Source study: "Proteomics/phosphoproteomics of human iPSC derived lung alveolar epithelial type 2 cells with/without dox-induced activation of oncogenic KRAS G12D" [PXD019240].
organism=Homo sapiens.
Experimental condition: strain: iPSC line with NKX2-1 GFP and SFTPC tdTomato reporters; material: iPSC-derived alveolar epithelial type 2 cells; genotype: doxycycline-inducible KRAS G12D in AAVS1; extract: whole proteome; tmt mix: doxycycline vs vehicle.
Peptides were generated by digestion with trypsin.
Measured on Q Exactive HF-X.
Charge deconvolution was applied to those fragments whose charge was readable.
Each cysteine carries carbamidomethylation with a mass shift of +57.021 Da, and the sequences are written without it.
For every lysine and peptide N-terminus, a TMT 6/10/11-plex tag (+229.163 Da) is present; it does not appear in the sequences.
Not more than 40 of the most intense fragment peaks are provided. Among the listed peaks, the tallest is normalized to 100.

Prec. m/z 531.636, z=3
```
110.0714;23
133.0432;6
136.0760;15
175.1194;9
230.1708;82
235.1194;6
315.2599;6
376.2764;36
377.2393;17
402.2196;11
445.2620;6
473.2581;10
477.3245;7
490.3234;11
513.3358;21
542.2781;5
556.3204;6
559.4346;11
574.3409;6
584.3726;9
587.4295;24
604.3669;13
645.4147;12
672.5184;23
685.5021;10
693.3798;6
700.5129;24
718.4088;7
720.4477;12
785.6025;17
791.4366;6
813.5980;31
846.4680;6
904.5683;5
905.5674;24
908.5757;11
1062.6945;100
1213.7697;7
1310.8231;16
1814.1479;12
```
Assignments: y1+ +K at 376.28, y2+ +H at 513.34, y3+ +A at 584.37, b1+ +F at 377.24, b2+ +L at 490.32, b3+ +N at 604.37, b4+ +N at 718.41, b5+ +Q at 846.47, immonium H at 110.07, immonium Y at 136.08, intact tag at 230.17
Shortlist:
#1 FLNNQYAHK: confident
Modifications: only the fixed ones
Bond coverage: 8 of 8
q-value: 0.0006
Organism: Homo sapiens